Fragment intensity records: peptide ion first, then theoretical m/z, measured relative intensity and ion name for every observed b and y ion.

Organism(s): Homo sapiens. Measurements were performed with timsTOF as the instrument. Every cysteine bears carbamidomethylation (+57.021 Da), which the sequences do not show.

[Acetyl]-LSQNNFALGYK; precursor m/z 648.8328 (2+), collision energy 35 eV
367.20 999 y3
480.28 544 y4
551.32 455 y5
599.28 415 b5
698.39 574 y6
746.35 574 b6
812.43 386 y7
926.47 495 y8
1054.53 643 y9
1141.56 969 y10

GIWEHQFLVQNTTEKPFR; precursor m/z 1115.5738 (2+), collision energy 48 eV
357.19 801 b3
419.24 572 y3
547.34 947 y4
898.42 999 b7
992.52 427 y8
1011.50 333 b8
1110.57 489 b9
1120.57 333 y9
1479.80 364 y12

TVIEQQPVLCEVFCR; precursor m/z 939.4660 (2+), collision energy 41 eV
314.21 481 b3
335.15 251 y2
443.25 289 b4
482.22 657 y3
571.31 335 b5
581.29 249 y4
699.37 999 b6
710.33 340 y5
796.42 145 b7
870.36 350 y6
895.49 82 b8
983.44 312 y7
1008.57 75 b9
1082.51 89 y8
1168.60 87 b10
1179.56 471 y9
1307.62 87 y10
1396.71 108 b12
1435.68 113 y11
1564.72 80 y12

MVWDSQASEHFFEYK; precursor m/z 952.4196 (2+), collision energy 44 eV
231.12 626 b2
310.18 999 y2
417.20 904 b3
439.22 380 y3
532.22 769 b4
586.29 333 y4
619.25 404 b5
733.36 468 y5
747.31 729 b6
818.35 484 b7
870.41 563 y6
999.46 278 y7
1086.49 357 y8
1157.53 634 y9
1171.48 412 b10
1285.58 380 y10
1318.55 666 b11
1372.62 428 y11
1594.66 365 b13
1673.72 301 y13

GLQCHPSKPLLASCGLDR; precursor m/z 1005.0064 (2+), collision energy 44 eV
596.26 999 b5
707.31 886 y6
1005.49 639 b9
1101.57 814 y10
1413.75 433 y13

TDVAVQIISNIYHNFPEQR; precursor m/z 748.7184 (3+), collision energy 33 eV
217.08 375 b2
316.15 543 b3
387.19 606 b4
464.23 199 y7^2
486.26 557 b5
529.27 217 y4
545.76 222 y8^2
602.30 271 y9^2
614.31 188 b6
659.32 393 y10^2
676.34 309 y5
702.84 358 y11^2
727.40 144 b7
759.38 465 y12^2
790.38 228 y6
815.92 344 y13^2
840.48 269 b8
879.95 999 y14^2
927.44 179 y7
927.51 75 b9
929.48 254 y15^2
965.00 442 y16^2
1014.54 251 y17^2
1072.05 243 y18^2
1090.51 61 y8
1203.59 240 y9
1317.63 254 y10

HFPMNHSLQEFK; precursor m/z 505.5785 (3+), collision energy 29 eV
285.13 559 b2
294.18 815 y2
382.19 420 b3
382.67 968 b6^2
423.22 819 y3
426.18 825 b7^2
444.73 635 y7^2
482.73 497 b8^2
501.75 697 y8^2
513.23 292 b4
546.76 492 b9^2
551.28 266 y4
567.27 246 y9^2
611.28 604 b10^2
615.80 384 y10^2
627.27 676 b5
664.37 481 y5
689.33 676 y11^2
751.40 999 y6
888.46 236 y7
1002.50 179 y8
1133.54 364 y9
1221.55 236 b10
1230.59 277 y10

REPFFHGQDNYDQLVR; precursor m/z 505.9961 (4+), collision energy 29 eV
274.19 999 y2
286.15 195 b2
383.20 452 b3
387.27 574 y3
407.70 644 b6^2
436.21 380 b7^2
500.24 230 b8^2
515.33 626 y4
530.27 216 b4
557.76 306 b9^2
604.29 101 y10^2
614.78 891 b10^2
630.36 456 y5
677.34 108 b5
696.31 254 b11^2
753.82 616 b12^2
793.42 216 y6
814.40 341 b6
871.42 216 b7
907.46 393 y7
1228.55 104 b10

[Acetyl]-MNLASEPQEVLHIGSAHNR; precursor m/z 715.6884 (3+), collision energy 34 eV
288.10 388 b2
401.19 476 b3
472.22 401 b4
559.25 495 b5
584.29 318 y5
680.86 462 y12^2
729.38 602 y13^2
754.40 350 y7
837.42 686 y15^2
872.94 868 y16^2
891.45 196 y8
929.48 999 y17^2